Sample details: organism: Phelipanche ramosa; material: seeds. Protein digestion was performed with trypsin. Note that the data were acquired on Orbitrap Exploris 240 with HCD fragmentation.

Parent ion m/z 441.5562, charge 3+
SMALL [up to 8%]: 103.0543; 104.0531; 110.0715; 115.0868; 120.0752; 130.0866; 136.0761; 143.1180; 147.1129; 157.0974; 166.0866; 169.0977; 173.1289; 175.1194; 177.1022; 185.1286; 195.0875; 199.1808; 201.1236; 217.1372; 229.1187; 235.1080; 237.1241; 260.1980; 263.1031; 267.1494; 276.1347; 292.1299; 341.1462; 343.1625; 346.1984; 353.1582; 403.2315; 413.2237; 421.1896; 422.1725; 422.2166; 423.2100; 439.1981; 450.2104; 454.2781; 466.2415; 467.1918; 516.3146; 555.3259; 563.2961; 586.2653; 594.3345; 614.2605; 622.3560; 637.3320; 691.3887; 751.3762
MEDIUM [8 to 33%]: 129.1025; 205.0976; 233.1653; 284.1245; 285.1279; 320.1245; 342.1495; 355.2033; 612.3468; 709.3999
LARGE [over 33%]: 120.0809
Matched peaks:
147.1129	y1
260.1980	y2
454.2781	y4
555.3259	y5
612.3468	y6
709.3999	y7
355.2033	y7++
205.0976	b2
320.1245	b3
467.1918	b4
614.2605	b5
129.1025	y1-H2O
130.0866	y1-NH3
594.3345	y6-H2O
691.3887	y7-H2O
346.1984	y7-H2O++
177.1022	a2
292.1299	a3
439.1981	a4
586.2653	a5
195.0875	GH internal
235.1080	DF-CO internal
263.1031	DF internal
353.1582	GTGH internal
450.2104	PGTGH internal
563.2961	PGTGHI internal
110.0715	immonium H
120.0809	immonium F
Possible sequences:
1. FGDFFPGTGHIK [0.99]
Modifications: none
Formula: C64H87N15O16
Calculated mass: 1321.6455 Da
Precursor mass error: +0.9 ppm
Share of listed intensity explained: 61%
Bonds covered: 9 of 11
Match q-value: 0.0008
Precursor neutral mass: 1321.647 Da